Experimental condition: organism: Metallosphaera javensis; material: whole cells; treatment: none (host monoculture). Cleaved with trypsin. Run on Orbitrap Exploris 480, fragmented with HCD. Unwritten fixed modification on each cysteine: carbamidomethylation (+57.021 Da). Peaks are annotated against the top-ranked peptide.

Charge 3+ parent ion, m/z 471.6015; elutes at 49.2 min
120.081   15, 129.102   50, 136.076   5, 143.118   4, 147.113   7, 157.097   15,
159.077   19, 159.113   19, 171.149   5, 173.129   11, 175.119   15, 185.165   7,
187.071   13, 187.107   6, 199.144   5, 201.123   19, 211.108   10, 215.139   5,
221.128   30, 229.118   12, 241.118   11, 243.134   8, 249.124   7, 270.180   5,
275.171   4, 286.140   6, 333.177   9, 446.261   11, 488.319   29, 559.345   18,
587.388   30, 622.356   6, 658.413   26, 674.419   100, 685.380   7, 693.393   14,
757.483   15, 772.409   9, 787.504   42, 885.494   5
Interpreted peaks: y1 at 175.12, y5 at 685.38, y6 at 772.41, y7 at 885.49, b2 at 187.11, a2 at 159.11, Y immonium at 136.08
Sequence: SVIEVISPYHLR
Conf.: 90%
Not ruled out: none
Calculated monoisotopic mass: 1411.7823 Da | Precursor mass error: +0.2 ppm | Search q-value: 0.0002 | Neutral mass: 1411.783 Da
Likely also present: GVISVSLIR, 2+, precursor 472.30. Ions: b2 at 157.10, b3 at 270.18, y4 at 488.32, y5 at 587.39, y6 at 674.42, y7 at 787.50